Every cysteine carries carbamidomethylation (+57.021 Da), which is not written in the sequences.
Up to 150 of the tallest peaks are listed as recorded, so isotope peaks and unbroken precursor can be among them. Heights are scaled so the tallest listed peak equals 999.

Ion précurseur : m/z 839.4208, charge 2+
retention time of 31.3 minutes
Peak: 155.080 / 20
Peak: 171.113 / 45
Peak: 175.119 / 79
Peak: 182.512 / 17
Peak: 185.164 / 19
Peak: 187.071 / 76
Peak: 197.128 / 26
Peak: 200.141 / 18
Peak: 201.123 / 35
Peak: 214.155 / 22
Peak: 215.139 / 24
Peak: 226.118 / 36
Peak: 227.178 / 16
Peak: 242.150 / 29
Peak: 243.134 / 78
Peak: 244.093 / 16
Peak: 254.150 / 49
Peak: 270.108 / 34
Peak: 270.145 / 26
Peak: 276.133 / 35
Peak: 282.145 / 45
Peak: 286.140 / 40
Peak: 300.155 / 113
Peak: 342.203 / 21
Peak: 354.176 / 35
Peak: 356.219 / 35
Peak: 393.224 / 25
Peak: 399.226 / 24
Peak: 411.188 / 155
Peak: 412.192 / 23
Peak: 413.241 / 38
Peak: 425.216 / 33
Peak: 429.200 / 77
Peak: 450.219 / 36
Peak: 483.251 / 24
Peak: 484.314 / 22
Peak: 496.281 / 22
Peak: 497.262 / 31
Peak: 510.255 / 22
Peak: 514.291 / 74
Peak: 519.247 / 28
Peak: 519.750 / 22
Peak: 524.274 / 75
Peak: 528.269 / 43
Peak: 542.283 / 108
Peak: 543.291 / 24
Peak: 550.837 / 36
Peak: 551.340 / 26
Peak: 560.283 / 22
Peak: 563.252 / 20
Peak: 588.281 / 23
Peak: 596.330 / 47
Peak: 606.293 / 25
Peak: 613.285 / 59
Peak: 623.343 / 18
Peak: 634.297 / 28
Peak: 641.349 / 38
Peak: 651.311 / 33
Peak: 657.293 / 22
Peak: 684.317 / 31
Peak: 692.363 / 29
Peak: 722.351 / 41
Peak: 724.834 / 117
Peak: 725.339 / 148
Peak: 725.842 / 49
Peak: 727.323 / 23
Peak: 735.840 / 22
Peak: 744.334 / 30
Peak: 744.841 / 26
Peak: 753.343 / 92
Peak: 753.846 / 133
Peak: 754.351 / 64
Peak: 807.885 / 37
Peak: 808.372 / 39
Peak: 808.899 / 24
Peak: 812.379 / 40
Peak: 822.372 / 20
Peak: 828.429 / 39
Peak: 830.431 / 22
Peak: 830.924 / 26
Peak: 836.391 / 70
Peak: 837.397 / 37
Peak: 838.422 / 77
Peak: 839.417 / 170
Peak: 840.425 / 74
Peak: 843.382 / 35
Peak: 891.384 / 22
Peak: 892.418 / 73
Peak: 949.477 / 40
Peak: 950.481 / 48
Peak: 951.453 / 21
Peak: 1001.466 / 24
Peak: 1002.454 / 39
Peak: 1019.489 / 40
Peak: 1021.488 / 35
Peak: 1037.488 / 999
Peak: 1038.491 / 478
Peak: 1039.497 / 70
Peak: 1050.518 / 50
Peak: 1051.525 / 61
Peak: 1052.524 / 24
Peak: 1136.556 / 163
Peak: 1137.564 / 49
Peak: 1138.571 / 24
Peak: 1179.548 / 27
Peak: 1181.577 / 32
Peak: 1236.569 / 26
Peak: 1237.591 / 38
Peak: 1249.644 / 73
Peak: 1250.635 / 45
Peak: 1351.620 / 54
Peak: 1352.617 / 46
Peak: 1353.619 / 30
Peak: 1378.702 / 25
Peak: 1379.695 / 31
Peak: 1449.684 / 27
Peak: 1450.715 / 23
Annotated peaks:
y4: 450.219
y5 +Y: 613.285
y6 +A: 684.317
y7 +Q: 812.379
y9 +PQ: 1037.488
y9(2+): 519.247
y10 +V: 1136.556
y11 +L: 1249.644
b2 +EG: 187.071
b3 +L: 300.155
b4 +E: 429.200
b5 +L: 542.283
b6 +V: 641.349
y9-H2O: 1019.489
b3-H2O: 282.145
b4-H2O: 411.188
b5-H2O: 524.274
b6-H2O: 623.343
precursor(2+): 839.417
int. GL: 171.113
int. VP: 197.128
int. LE-CO: 215.139
int. PQ: 226.118
int. LE: 243.134
int. ELV: 342.203
int. PQQ: 354.176
int. LEL: 356.219
int. GLEL: 413.241
int. PQQA: 425.216
int. PQQAY: 588.281
b4-H2O 13C: 412.192
y9(2+) 13C: 519.750
b5 13C: 543.291
y9 13C: 1038.491
y9 13C2: 1039.497
y10 13C: 1137.564
y10 13C2: 1138.571
Best match: EGLELVPQQAYSSEK [99%]
Modified residues: none; Calculated mass: 1676.8257 Da; Precursor neutral mass: 1676.827 Da

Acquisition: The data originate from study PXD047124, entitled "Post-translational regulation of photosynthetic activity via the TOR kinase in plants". The sample was prepared from Nicotiana benthamiana. Experimental condition: material: leaf; treatment: biotin labelling; time: 2 h; extract: streptavidin enrichment of biotinylated proteins. Digestion enzyme: trypsin. Instrument: Q Exactive (fragmentation by HCD).